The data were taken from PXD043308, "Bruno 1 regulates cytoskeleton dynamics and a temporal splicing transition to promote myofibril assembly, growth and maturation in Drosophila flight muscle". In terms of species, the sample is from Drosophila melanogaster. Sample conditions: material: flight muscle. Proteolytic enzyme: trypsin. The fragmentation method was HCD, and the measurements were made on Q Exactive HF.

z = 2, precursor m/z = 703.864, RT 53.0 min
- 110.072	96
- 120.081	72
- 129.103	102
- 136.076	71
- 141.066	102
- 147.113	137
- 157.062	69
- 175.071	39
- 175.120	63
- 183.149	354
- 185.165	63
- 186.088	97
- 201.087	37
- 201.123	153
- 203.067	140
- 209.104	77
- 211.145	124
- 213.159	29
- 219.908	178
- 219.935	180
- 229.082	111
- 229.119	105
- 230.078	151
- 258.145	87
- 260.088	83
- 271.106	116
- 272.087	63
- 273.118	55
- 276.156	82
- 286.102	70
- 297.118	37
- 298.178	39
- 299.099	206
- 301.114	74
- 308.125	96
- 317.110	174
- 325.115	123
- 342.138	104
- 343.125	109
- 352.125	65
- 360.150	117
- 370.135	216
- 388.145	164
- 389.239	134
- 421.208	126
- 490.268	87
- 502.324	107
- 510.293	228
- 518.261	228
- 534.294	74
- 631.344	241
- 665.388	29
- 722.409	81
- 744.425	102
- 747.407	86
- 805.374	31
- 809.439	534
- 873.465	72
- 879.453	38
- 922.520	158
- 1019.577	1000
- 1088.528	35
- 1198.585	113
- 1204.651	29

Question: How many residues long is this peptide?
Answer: Residue count: 14.

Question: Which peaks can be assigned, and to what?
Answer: 147.11 is y(1) +K, 276.16 is y(2) +E, 389.24 is y(3) +I, 502.32 is y(4) +I, 665.39 is y(5) +Y, 722.41 is y(6) +G, 809.44 is y(7) +S, 922.52 is y(8) +I, 1019.58 is y(9) +P, 510.29 is y(9)^2+, 1204.65 is y(12) +GGA, 203.07 is b(2) +SD, 260.09 is b(3) +G, 317.11 is b(4) +G, 388.15 is b(5) +A, 129.10 is y(1)-18, 258.15 is y(2)-18, 299.10 is b(4)-18, 370.14 is b(5)-18, 175.07 is a(2), 360.15 is a(5), 183.15 is internal PI-28, 186.09 is internal GGA, 201.12 is internal IS, 211.15 is internal PI, 230.08 is internal DGG, 298.18 is internal PIS, 301.11 is internal DGGA, 308.13 is internal SGY, 421.21 is internal ISGY, 518.26 is internal PISGY, 631.34 is internal PISGYI, 136.08 is immonium Y

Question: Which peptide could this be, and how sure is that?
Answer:
- SDGGAPISGYIIEK: 99%

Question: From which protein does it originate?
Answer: Bent, isoform F (bt, D1YSG0), residues 3126 to 3139.

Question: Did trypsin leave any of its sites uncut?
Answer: Missed cleavages: none.

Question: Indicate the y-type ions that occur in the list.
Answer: y1, y2, y3, y4, y5, y6, y7, y8, y9 and y12.

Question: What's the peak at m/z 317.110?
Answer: The signal at m/z 317.110 corresponds to b(4), namely the first 4 residues (SDGG), charge 1+.